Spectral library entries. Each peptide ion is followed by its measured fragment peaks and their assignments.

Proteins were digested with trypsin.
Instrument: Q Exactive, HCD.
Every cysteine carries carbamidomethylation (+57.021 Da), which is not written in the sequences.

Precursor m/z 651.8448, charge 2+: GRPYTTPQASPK
244.166=100 <y2>
1059.522=69 <b10>
642.840=58 <precursor-H2O 2+>
214.130=32 <b2>
1089.558=26 <y10>
129.102=25 <y1-H2O>
197.103=23 <b2-NH3>
331.198=21 <y3>
226.155=19 <y2-H2O>
972.488=17 <b9>
676.343=15 <b6>
147.113=15 <y1>
1031.535=13
486.749=13 <b9 2+>
96.873=12
901.454=10 <b8>
627.350=10 <y6>
1041.508=9 <b10-H2O>
545.281=9 <y10 2+>
451.230=8 <b8 2+>
402.234=7 <y4>
944.492=7 <a9>
629.833=6
536.280=6 <y10-H2O 2+>
530.266=5 <b10 2+>
658.332=5 <b6-H2O>
945.417=5
829.436=5 <y8>
599.289=5
175.119=5
244.129=3
226.119=3 <PQ internal>
537.763=3
115.087=3
567.294=3
521.259=2 <b10-H2O 2+>
537.263=2
594.769=2
873.460=2 <a8>
830.390=2
1174.585=2
634.815=2
902.443=2
261.124=2 <PY internal>
244.191=2
637.340=2
117.725=2
384.185=2 <PQAS internal>
1247.829=2
642.315=2
569.929=2
575.294=2 <b5>
632.316=2
728.393=2 <y7>
472.278=2
163.026=2
578.789=2 <b11 2+>
634.335=2
935.139=2
136.076=1 <Imm-Y>
1040.503=1
528.254=1
705.531=1
130.086=1 <y1-NH3>
Estimated confidence: 0.99

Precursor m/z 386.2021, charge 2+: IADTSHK
86.097=100 <Imm-L/I>
658.316=28 <y6>
157.134=26 <a2>
587.279=23 <y5>
175.119=16
185.129=16 <b2>
110.072=16 <Imm-H>
377.697=15
84.081=13 <Imm-K-NH3>
229.130=11
74.061=9 <Imm-T>
472.253=8 <y4>
129.102=8 <y1-H2O>
345.225=8
141.066=7
377.203=7 <precursor-H2O 2+>
84.045=6
70.066=6
101.071=6
312.179=6
129.066=6
313.667=6
63.664=5
72.082=5
543.291=5
371.202=5 <y3>
155.082=4
569.266=4 <y5-H2O>
526.263=4
147.113=4 <y1>
284.171=4 <y2>
350.690=4
246.156=3
322.180=3
368.690=3
379.845=3
342.177=3
96.875=3
589.303=3
542.219=3
512.211=3
159.077=3
158.093=3
289.162=3
380.178=3
578.261=3
69.071=3
329.662=3 <y6 2+>
194.093=3
330.674=2
484.214=2
112.088=2
640.306=2 <y6-H2O>
225.122=2
102.056=2
449.237=2
87.056=2
560.313=2
304.663=2
446.273=2
115.087=2
130.087=2 <y1-NH3>
660.340=2
266.161=2 <y2-H2O>
Estimated confidence: 0.90

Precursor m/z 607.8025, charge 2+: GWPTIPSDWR
86.097=100 <Imm-L/I>
660.310=34 <y5>
969.501=19
971.496=17 <y8>
486.252=17 <y8 2+>
120.081=17
361.199=16 <y2>
175.119=12 <y1>
199.108=12 <PT internal>
181.097=12 <PT-H2O internal>
244.109=10 <b2>
294.181=10 <PTI-H2O internal>
143.118=9
136.076=9
665.343=8
186.087=8
216.114=8 <a2>
171.113=8 <PT-CO internal>
201.123=8
173.129=8
96.871=7
773.392=7 <y6>
874.442=6 <y7>
199.180=6
84.045=6
233.165=6
101.071=6
132.081=6
159.113=5
215.139=5 <TI internal>
102.056=5
312.193=5 <PTI internal>
440.729=5
129.102=5
754.370=5
157.134=4
187.144=4 <TI-CO internal>
880.457=4
169.061=4
187.087=4
185.129=4
245.186=4
721.883=4
698.352=4
915.541=4
854.420=4
696.851=4
333.157=3
104.053=3
228.135=3
898.457=3
187.108=3
276.167=3
811.423=3
838.405=3
129.066=3
941.497=3
572.309=3
189.087=3
476.250=3
1030.531=3
485.253=3
884.424=3
722.401=3
Estimated confidence: 0.99

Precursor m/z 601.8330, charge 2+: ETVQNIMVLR
745.440=100 <y6>
873.497=89 <y7>
518.312=83 <y4>
86.097=71 <Imm-L/I>
213.087=50 <b2-H2O>
631.397=40 <y5>
288.204=35 <y2>
175.119=35 <y1>
312.156=31 <b3-H2O>
387.272=28 <y3>
856.471=28 <y7-NH3>
972.569=28 <y8>
231.098=26 <b2>
294.145=26
228.134=24 <VQ internal>
101.071=24 <Imm-Q>
428.246=20
120.081=18
203.103=17 <a2>
96.871=16
185.093=16
157.134=16
667.341=15 <b6-H2O>
266.150=14
102.055=14 <a1>
173.128=14 <TV-CO internal>
554.258=12 <b5-H2O>
185.129=12
903.412=12
84.045=11 <Imm-E-H2O>
129.102=11
440.214=11 <b4-H2O>
884.460=10
136.076=10
243.110=10 <QN internal>
201.124=10 <TV internal>
195.076=9
329.182=9 <TVQ internal>
284.161=9
342.177=9 <VQN internal>
755.339=8
458.271=8
140.071=7
96.878=6
84.081=6
728.414=6 <y6-NH3>
685.306=4
731.465=4
117.103=4
147.113=4
311.172=4 <TVQ-H2O internal>
747.435=4
211.109=4
177.102=4
1017.494=4
555.245=4 <b5-NH3>
684.297=3
233.165=3
97.055=3
579.943=3
130.087=3
622.331=3
320.188=3
437.256=3 <y7 2+>
Estimated confidence: 0.99

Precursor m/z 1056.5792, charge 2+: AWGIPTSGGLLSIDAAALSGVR
1684.927=100 <y18>
315.145=97 <b3>
842.966=78 <y18 2+>
400.234=37 <y4-H2O>
258.124=35 <b2>
1059.580=32 <y11>
1035.071=28
1314.656=26
1172.665=20 <y12>
744.435=20 <y8>
198.088=19
859.463=19 <y9>
1257.633=15
428.229=14 <b4>
1399.795=13 <y15>
972.550=11 <y10>
626.350=11
513.267=10 <PTSGGL internal>
1486.822=10 <y16>
175.119=10 <y1>
418.242=8 <y4>
960.499=8
1342.773=8 <y14>
288.203=7
602.363=7 <y6>
978.468=7
629.320=7
834.464=6 <y18-H2O 2+ isotope>
1026.567=6
1427.740=6
531.327=6 <y5>
1031.536=6
1587.871=6 <y17>
302.151=6
815.851=6
230.130=5 <a2>
1376.643=5
247.144=5
199.108=5 <PT internal>
485.275=5
673.408=5
833.961=5 <y18-H2O 2+>
941.498=5
713.380=5
1026.065=5
187.218=5
331.209=4 <y3>
187.087=4
219.149=4
887.425=4
1326.112=4
598.358=4
695.372=4
899.512=4 <y19 2+>
187.329=4
268.129=4
532.268=4
1428.708=4
940.486=4 <b10>
171.113=4 <GI internal>
1021.072=3
1205.548=3
1112.521=3
608.338=3
Estimated confidence: 0.99